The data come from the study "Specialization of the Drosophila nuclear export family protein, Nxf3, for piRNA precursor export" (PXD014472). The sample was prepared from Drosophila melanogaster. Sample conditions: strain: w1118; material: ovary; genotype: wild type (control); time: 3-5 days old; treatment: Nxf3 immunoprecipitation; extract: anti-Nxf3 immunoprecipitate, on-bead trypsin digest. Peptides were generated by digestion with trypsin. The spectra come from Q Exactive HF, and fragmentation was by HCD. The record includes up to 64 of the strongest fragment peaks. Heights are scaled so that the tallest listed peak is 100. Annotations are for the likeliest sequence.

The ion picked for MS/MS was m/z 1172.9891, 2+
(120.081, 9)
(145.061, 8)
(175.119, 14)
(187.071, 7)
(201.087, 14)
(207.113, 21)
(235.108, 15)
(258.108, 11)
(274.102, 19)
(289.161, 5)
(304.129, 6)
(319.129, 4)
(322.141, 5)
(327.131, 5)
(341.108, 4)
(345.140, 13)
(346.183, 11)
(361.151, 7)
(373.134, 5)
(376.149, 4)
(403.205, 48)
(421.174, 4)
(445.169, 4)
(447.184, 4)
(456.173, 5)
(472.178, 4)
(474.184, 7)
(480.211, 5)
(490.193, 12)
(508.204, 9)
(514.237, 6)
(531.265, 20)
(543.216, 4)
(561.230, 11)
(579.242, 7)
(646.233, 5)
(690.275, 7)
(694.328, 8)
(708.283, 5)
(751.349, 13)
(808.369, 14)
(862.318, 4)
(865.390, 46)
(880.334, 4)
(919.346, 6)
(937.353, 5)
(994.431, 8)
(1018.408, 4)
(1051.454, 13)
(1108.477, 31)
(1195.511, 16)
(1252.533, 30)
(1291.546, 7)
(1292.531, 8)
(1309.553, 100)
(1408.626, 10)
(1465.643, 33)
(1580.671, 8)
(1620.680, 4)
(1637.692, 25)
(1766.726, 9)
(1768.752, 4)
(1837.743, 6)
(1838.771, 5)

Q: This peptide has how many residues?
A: 26 residues long.

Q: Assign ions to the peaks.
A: {"y1": 175.12, "y2": 289.16, "y3": 346.18, "y4": 403.21, "y5": 531.27, "y6": 694.33, "y7": 751.35, "y8": 808.37, "y9": 865.39, "y10": 994.43, "y11": 1051.45, "y12": 1108.48, "y13": 1195.51, "y14": 1252.53, "y15": 1309.55, "y16": 1408.63, "y17": 1465.64, "y18": 1580.67, "y19": 1637.69, "y20": 1766.73, "b2": 235.11, "b3": 322.14, "b5": 508.20, "b6": 579.24, "b7": 708.28, "b9": 880.33, "b10": 937.35, "y5-NH3": 514.24, "y15-H2O": 1291.55, "y15-NH3": 1292.53, "y19-NH3": 1620.68, "b3-H2O": 304.13, "b4-H2O": 361.15, "b5-H2O": 490.19, "b6-H2O": 561.23, "b7-H2O": 690.28, "b9-H2O": 862.32, "b10-H2O": 919.35, "b11-H2O": 1018.41, "a2": 207.11, "a5": 480.21, "int(SG)": 145.06, "int(GE)": 187.07, "int(EA)": 201.09, "int(GEA)": 258.11, "int(SGE)": 274.10, "int(SGEA)": 345.14, "int(AEGD)": 373.13, "int(FSGE)": 421.17, "immonium F": 120.08}

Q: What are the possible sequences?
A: SFSGEAEGDGVGGSGGEGGGYQGGNR, very high

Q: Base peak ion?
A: Ion: y15. m/z: 1309.553. Corresponds to the last 15 residues (GGSGGEGGGYQGGNR), charge 1+.

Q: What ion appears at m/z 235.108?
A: The peak at m/z 235.108 comes from b2, that is, the first 2 residues (SF), charge 1+.